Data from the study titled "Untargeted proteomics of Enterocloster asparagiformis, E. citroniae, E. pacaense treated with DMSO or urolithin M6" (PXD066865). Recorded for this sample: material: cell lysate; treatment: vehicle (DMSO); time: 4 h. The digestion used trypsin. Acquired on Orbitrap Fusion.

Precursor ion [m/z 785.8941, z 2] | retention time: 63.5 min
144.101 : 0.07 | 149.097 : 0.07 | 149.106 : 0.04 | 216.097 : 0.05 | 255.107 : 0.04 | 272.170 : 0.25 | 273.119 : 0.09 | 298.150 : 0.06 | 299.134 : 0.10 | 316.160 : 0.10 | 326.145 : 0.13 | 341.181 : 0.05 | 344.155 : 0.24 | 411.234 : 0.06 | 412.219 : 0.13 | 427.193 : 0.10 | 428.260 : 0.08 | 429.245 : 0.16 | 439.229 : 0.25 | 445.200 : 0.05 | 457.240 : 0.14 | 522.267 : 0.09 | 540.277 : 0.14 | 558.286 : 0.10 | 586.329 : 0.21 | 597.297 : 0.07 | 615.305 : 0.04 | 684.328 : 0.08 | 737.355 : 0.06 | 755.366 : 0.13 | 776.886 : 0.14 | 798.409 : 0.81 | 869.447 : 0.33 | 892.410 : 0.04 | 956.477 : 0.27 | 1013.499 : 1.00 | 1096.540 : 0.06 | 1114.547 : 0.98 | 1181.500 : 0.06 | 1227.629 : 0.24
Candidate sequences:
- AGSGALTGSAPDSAGVPR	99%
Modified residues: none; Elemental formula: C64H107N21O25; Error: -0.7 ppm; Bonds covered: 11 of 17; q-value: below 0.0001; Protein: Glutamate-1-semialdehyde 2,1-aminomutase (hemL, C0D1V0); Position in protein: 122-139; Stretches of unproven order: A1-S3, P11-D12, S13-A14, G15-V16, P17-R18
Interpreted peaks: 1013.499 y11, 1114.547 y12, 798.409 y8, 869.447 y9, 956.477 y10, 272.170 y2, 439.229 b6-H2O, 1227.629 y13, 344.155 b5, 586.329 y6, 429.245 a6, 776.886 parent-H2O++, 540.277 b7-H2O, 457.240 b6, 326.145 b5-H2O, 755.366 b10-H2O, 316.160 a5, 558.286 b7, 273.119 b4, 684.328 b9-H2O, 428.260 y4, 597.297 b8-H2O, 1096.540 y12-H2O, 411.234 y4-NH3, 216.097 b3, 615.305 b8, 255.107 b4-H2O